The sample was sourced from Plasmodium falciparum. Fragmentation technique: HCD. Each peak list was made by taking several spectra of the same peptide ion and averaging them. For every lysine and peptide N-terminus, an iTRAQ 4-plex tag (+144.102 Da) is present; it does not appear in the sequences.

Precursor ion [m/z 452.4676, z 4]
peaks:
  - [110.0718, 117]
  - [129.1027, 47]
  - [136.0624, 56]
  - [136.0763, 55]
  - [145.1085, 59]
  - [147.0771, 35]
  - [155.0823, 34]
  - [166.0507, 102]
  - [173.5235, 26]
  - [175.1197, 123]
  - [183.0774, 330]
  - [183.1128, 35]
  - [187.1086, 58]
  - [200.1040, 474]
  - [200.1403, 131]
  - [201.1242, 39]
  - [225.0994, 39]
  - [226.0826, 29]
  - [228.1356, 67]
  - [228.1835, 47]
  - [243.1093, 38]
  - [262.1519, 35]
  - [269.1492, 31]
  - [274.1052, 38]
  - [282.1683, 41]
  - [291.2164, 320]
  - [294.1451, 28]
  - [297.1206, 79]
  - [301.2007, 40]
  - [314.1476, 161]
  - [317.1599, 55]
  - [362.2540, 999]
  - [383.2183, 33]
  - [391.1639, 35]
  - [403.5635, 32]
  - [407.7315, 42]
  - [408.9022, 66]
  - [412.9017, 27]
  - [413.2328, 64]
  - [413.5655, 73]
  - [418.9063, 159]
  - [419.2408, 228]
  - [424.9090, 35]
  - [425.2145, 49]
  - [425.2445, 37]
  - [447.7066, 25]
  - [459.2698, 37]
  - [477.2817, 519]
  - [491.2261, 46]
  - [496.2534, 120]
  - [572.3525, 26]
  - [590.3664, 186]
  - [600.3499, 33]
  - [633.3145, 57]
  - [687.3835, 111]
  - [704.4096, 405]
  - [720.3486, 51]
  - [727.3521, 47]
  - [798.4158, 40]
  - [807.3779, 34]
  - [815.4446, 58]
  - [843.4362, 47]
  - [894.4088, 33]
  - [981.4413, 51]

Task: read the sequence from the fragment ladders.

The precursor has m/z 452.4676 and charge 4+, which gives a neutral mass of 1805.841 Da.

y series, read from the C-terminus, starting from water plus a proton (19.018):
y1 175.1197: +156.1019 = R
y2 262.1519: +87.0322 = S
y3 425.2145: +163.0626 = Y
y4 496.2534: +71.0389 = A
y5 633.3145: +137.0611 = H
y6 720.3486: +87.0341 = S
y7 807.3779: +87.0293 = S
y8 894.4088: +87.0309 = S
y9 981.4413: +87.0325 = S
Gap from the last y ion to MH+: 825.41 = a gap of unknown composition

b series, read from the N-terminus, starting from a proton (1.007):
b1 282.1683: +281.1610 = H with the terminal +144.10
b2 383.2183: +101.0500 = T
b(n) 727.3521: +344.1338 = a gap of unknown composition

Between the cleavages of b 727.3521 and y 981.4413, by the precursor mass: 99.06 = V

Reading, N- to C-terminus: HT[344.1338]VSSSSHAYSR (unresolved stretches are given as masses).

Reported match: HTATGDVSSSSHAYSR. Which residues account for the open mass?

344.1338 Da is ATGD, whose residues add up to 344.133.
Whole peptide: calculated 1805.841 Da, measured 1805.841.

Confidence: 99%
Matched peaks:
y1	175.1197
y4	496.2534
Imm-H	110.0718
intact tag	145.1085
y5	633.3145
Imm-Y	136.0763
y5^2	317.1599
y6	720.3486
y9	981.4413
y3	425.2145
b6	727.3521
y9^2	491.2261
b1	282.1683
y2	262.1519
y7	807.3779
b2	383.2183
y8	894.4088
b4-18^2	269.1492
y8^2	447.7066